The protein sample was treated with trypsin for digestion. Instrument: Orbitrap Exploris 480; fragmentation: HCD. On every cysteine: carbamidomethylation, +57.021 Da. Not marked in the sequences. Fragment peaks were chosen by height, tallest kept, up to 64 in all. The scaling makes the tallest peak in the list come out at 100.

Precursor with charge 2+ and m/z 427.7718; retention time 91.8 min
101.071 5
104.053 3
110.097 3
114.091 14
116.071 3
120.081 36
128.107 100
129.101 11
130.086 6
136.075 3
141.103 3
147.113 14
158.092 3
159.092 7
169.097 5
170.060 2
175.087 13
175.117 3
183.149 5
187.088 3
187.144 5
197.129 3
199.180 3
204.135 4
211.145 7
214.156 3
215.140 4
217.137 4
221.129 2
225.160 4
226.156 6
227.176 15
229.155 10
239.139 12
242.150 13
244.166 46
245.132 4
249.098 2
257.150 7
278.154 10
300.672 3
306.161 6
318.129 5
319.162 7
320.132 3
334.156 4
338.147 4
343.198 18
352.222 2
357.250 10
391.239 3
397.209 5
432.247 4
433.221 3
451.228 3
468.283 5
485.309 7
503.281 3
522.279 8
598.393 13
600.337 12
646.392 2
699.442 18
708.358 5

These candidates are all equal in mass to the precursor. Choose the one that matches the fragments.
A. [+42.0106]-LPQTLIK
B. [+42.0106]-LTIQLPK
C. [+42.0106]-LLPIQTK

Option B: [+42.0106]-LTIQLPK.

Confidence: high, 85%
Peak labels: 101.071 [Imm-Q]; 128.107 [a1]; 129.101 [y1-18]; 130.086 [y1-17]; 147.113 [y1]; 183.149 [int. LP-28]; 187.144 [int. TI-28]; 197.129 [int. TI-18]; 211.145 [int. LP]; 214.156 [int. IQ-28]; 215.140 [int. TI]; 226.156 [y2-18]; 229.155 [a2]; 239.139 [b2-18]; 242.150 [int. IQ]; 244.166 [y2]; 257.150 [b2]; 343.198 [int. TIQ]; 352.222 [b3-18]; 357.250 [y3]; 468.283 [y4-17]; 485.309 [y4]; 598.393 [y5]; 699.442 [y6]